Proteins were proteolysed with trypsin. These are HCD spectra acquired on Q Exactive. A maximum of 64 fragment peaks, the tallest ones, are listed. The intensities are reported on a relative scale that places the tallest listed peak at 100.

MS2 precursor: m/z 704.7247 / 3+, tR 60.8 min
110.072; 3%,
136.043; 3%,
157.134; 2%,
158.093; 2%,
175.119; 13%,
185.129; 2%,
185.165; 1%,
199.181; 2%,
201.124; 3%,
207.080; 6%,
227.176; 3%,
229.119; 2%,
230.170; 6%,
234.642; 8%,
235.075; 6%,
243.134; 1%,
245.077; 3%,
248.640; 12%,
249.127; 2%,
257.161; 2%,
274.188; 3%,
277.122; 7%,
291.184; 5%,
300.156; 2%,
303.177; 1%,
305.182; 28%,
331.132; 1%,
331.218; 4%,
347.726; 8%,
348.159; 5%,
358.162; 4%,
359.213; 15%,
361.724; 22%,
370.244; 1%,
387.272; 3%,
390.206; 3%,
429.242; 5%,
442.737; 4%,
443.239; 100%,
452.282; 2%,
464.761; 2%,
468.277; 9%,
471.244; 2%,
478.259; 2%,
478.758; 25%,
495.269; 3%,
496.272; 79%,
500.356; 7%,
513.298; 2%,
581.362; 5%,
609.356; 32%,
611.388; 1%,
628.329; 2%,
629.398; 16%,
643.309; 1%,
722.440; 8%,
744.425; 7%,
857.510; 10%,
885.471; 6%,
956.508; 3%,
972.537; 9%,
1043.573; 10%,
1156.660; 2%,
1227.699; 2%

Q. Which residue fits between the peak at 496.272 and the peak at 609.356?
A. A residue mass of 113.084, that of leucine or isoleucine (L/I), matches the observed gap of 113.084.

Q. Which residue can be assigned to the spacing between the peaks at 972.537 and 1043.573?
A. Gap 71.036: alanine (A), residue mass 71.037.

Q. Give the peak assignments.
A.
175.119 → y1
274.188 → y2
387.272 → y3
500.356 → y4
629.398 → y5
744.425 → y6
857.510 → y7
972.537 → y8
1043.573 → y9
1156.660 → y10
1227.699 → y11
359.213 → b1
496.272 → b2
248.640 → b2 2+
609.356 → b3
305.182 → b3 2+
722.440 → b4
361.724 → b4 2+
885.471 → b5
443.239 → b5 2+
956.508 → b6
478.758 → b6 2+
628.329 → b9 2+
158.093 → y1-NH3
257.161 → y2-NH3
370.244 → y3-NH3
611.388 → y5-H2O
478.259 → b2-H2O
331.218 → a1
468.277 → a2
581.362 → a3
157.134 → int AL-CO
185.129 → int AL
199.181 → int LL-CO
201.124 → int DL-CO
207.080 → int M(+31.99)A-CO
227.176 → int LL
229.119 → int DL
235.075 → int M(+31.99)A
243.134 → int EL
245.077 → int DE
249.127 → int LM(+31.99)-CO
277.122 → int LM(+31.99)
300.156 → int LAD
348.159 → int LM(+31.99)A
358.162 → int LDE
390.206 → int LLM(+31.99)
471.244 → int LDEL
110.072 → Imm-H
230.170 → cleaved tag

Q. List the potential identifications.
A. (+229.16)-EHLLM(+31.99)ALADLDELLVR
Confidence in the match: 90%

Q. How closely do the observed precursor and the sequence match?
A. Referenced to the computed m/z of 704.7239, the error is +1.1 ppm.

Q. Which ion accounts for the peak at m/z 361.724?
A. The peak at m/z 361.724 is the ion b4 2+, which here means the first 4 residues (EHLL), charge 2+.

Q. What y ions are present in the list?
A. y1, y2, y3, y4, y5, y6, y7, y8, y9, y10 and y11.

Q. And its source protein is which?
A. Basement membrane-specific heparan sulfate proteoglycan core protein (Hspg2, Q05793), residues 1479 to 1494.